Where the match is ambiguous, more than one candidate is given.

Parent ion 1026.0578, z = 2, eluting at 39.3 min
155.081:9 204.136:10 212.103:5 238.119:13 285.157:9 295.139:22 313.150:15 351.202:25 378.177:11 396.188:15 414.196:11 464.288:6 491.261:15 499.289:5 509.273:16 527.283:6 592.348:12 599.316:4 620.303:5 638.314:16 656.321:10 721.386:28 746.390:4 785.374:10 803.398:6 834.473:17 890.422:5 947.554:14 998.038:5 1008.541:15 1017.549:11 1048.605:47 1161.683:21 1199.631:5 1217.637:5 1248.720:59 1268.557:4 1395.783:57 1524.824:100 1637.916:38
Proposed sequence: GPGTTIEFSITLIEQLFGK
Confidence: 99%
Alternative assignments: nothing close
Modified residues: none; Calculated mass: 2050.0987 Da; Precursor error: +1.2 ppm; Intensity explained: 89%; Backbone bonds with an ion: 16 of 18; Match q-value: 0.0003; Protein: Protein DJ-1 homolog A (DJ1A, Q9FPF0); Order not shown by the fragments: G1-P2, G18-K19
Fragment annotation:
155.081 9 b2
204.136 10 y2
212.103 5 b3
238.119 13 ?
285.157 9 a4
295.139 22 b4-H2O
313.150 15 b4
351.202 25 y3
378.177 11 ?
396.188 15 b5-H2O
414.196 11 b5
464.288 6 y4
491.261 15 ?
499.289 5 a6
509.273 16 b6-H2O
527.283 6 b6
592.348 12 y5
599.316 4 ?
620.303 5 ?
638.314 16 b7-H2O
656.321 10 b7
721.386 28 y6
746.390 4 ?
785.374 10 b8-H2O
803.398 6 b8
834.473 17 y7
890.422 5 b9
947.554 14 y8
998.038 5 ?
1008.541 15 ?
1017.549 11 p-NH3^2
1048.605 47 y9
1161.683 21 y10
1199.631 5 b12-H2O
1217.637 5 b12
1248.720 59 y11
1268.557 4 ?
1395.783 57 y12
1524.824 100 y13
1637.916 38 y14

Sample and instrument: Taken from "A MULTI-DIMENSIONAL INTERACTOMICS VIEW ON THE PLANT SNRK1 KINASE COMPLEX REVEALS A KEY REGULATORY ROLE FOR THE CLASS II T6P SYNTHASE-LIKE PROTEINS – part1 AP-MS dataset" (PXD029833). This sample is of Arabidopsis thaliana origin. Protease for the digest: trypsin.